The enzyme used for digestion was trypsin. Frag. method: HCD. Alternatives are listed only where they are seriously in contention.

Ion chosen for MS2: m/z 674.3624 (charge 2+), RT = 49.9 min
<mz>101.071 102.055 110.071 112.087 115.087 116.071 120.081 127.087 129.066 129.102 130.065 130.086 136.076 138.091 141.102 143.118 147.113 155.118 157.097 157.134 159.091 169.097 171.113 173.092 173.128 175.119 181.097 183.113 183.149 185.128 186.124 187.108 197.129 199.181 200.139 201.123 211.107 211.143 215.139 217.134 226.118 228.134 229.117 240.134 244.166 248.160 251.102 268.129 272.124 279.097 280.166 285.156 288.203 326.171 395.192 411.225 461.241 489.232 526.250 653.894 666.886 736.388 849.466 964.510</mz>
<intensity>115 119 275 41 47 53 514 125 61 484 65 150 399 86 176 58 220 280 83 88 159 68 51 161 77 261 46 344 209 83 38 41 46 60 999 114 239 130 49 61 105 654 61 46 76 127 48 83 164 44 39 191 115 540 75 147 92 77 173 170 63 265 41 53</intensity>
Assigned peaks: y(1)-H2O at 129.10; y(1)-NH3 at 130.09; immonium Y at 136.08; y(1) at 147.11; a(2) at 200.14; b(2)-NH3 at 211.11; b(2) at 228.13; y(2) at 248.16; b(3)-NH3 at 268.13; internal-GVD at 272.12; b(3) at 285.16; internal-DLP at 326.17; y(3) at 411.23; internal-PIDY at 489.23; y(4) at 526.25; y(6) at 736.39; y(7) at 849.47
Match: NLGVDLPIDYTK (99%)
Formula: C61H98N14O20 | Error: +1.5 ppm | Matched intensity: 49% | Observed mass: 1346.710 Da